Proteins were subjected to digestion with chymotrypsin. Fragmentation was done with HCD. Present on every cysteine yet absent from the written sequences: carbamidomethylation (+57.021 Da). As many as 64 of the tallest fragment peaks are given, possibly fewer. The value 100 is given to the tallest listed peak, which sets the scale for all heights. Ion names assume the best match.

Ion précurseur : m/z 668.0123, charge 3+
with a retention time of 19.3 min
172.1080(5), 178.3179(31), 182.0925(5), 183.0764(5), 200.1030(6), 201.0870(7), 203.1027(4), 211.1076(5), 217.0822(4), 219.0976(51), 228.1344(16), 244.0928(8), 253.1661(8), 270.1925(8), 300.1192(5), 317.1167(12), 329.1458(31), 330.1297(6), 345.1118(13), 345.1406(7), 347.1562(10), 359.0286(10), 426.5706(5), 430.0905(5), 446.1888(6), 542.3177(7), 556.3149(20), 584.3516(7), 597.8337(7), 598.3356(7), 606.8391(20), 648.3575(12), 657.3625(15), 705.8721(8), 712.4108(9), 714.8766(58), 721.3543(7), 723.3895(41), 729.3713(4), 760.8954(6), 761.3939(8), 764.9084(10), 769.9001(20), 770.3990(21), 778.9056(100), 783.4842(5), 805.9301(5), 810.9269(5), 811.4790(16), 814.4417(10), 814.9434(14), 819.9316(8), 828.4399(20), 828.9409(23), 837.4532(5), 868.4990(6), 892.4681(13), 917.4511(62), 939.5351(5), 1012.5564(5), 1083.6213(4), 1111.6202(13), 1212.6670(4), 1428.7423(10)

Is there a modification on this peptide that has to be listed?
The answer is no.

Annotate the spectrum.
219.10 = y2+; 347.16 = y3+; 270.19 = b2+; 584.35 = b5+; 712.41 = b6+; 811.48 = b7+; 868.50 = b8+; 1012.56 = b10+; 1111.62 = b11+; 556.31 = b11++; 1212.67 = b12+; 606.84 = b12++; 657.36 = b13++; 1428.74 = b14+; 714.88 = b14++; 778.91 = b15++; 828.44 = b16++; 892.47 = b17++; 201.09 = y2-H2O+; 329.15 = y3-H2O+; 330.13 = y3-NH3+; 253.17 = b2-NH3+; 597.83 = b12-H2O++; 648.36 = b13-H2O++; 705.87 = b14-H2O++; 769.90 = b15-H2O++; 770.40 = b15-NH3++; 819.93 = b16-NH3++; 783.48 = a7+; 1083.62 = a11+; 172.11 = int(QA-CO); 200.10 = int(QA); 203.10 = int(TT); 217.08 = int(TD); 228.13 = int(QV); 244.09 = int(DQ); 345.14 = int(TDQ); 446.19 = int(TTDQ); 598.34 = b12-H2O++ 13C; 828.94 = b16++ 13C

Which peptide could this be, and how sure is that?
LREGKQVGSGVTTDQVQAE [99%]

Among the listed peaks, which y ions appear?
y2 and y3.